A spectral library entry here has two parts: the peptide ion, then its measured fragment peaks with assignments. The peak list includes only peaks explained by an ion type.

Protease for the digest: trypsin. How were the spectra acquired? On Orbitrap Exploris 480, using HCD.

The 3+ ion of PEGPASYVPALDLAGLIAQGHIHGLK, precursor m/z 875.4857
101.072/8 (imm(Q));
129.103/21 (y1-H2O+);
136.076/10 (imm(Y));
147.115/18 (y1+);
169.099/9 (int. PA);
199.109/25 (a2+);
227.103/28 (b2+);
229.120/7 (int. LD);
242.151/6 (int. LAG);
284.128/23 (b3+);
317.220/17 (y3+);
397.211/64 (int. PALD);
436.740/7 (y8-NH3++);
452.219/19 (b5+);
454.281/28 (y4+);
480.774/8 (y9++);
537.320/12 (y10++);
539.248/18 (b6+);
567.364/9 (y5+);
622.374/12 (y12++);
622.874/12 (y12++ 13C);
657.894/7 (y13++);
658.399/7 (y13++ 13C);
684.298/9 (b7-H2O+);
702.312/18 (b7+);
704.421/10 (y6+);
761.447/32 (y7+);
783.365/12 (b8-H2O+);
801.382/100 (b8+);
869.812/11 (parent-NH3+++);
872.477/12 (y8-NH3+);
889.505/29 (y8+);
904.022/7 (y18-NH3++);
912.535/78 (y18++);
960.544/89 (y9+);
962.064/22 (y19++);
962.564/36 (y19++ 13C);
969.469/18 (b10+);
1043.586/11 (y20++);
1044.088/19 (y20++ 13C);
1073.635/53 (y10+);
1082.555/11 (b11+);
1087.112/8 (y21++);
1186.712/7 (y11+);
1197.586/56 (b12+);
1243.737/52 (y12+);
1314.777/24 (y13+);
1438.722/19 (b15+);
1542.864/12 (y15+);
1824.056/13 (y18+)
Conf.: secure